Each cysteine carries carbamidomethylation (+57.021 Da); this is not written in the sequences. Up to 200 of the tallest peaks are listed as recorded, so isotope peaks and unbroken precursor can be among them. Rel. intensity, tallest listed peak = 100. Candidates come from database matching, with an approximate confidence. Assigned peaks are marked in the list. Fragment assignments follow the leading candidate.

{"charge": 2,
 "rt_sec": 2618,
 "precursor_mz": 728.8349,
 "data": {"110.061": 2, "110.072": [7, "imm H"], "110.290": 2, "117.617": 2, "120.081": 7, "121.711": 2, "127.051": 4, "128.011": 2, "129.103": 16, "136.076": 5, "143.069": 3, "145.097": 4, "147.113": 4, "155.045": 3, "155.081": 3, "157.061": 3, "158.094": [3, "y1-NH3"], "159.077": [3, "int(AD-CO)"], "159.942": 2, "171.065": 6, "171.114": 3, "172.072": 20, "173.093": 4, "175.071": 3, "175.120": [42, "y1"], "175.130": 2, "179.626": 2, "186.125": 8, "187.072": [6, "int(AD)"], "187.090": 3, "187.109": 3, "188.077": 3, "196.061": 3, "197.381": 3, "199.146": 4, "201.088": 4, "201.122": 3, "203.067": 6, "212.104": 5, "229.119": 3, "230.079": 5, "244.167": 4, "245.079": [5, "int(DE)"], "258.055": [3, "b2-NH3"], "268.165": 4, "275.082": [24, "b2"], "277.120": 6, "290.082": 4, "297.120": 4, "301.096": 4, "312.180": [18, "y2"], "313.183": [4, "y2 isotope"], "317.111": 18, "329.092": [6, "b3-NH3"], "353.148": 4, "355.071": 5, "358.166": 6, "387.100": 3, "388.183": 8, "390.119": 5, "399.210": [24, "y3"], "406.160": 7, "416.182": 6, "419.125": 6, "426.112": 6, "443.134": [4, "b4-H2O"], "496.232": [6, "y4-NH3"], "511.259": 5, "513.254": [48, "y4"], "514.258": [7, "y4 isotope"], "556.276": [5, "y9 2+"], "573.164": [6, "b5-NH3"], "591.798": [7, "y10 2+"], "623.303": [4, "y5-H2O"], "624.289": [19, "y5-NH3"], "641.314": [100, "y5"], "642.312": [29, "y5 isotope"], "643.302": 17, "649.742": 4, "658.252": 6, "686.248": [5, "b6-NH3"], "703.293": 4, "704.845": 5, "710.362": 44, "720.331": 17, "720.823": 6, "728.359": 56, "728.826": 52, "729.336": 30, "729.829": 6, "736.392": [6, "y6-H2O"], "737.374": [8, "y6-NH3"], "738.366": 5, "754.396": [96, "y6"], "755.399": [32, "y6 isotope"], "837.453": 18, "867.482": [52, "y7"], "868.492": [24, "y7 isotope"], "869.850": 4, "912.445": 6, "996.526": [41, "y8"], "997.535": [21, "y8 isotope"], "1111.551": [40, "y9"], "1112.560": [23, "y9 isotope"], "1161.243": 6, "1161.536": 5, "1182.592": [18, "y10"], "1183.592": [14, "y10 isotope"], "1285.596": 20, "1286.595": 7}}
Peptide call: NCADELLQNSHR (99%)
PTMs: only the fixed ones
Precursor mass error: +1.9 ppm
Cleavages seen: 10 of 11
Species: Homo sapiens
Measured neutral mass: 1455.655 Da

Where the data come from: Organism(s): Homo sapiens. Peptides were fragmented with HCD.